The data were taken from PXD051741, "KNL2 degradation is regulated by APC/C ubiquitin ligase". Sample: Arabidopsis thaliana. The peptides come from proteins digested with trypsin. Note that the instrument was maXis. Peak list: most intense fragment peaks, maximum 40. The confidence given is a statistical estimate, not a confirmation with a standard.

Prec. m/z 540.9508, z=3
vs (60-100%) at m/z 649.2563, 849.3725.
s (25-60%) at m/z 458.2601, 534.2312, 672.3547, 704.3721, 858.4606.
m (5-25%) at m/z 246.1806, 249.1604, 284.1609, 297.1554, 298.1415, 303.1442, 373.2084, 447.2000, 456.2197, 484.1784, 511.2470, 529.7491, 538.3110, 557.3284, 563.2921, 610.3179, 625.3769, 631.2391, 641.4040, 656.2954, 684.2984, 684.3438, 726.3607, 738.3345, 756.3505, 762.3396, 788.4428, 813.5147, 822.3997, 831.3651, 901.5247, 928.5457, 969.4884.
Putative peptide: YIAEAGPSKPGLFDR (0.60)
Observed mass: 1619.831 Da
Fragment annotation: 704.3721 = y6, 684.3438 = b7-H2O, 249.1604 = a2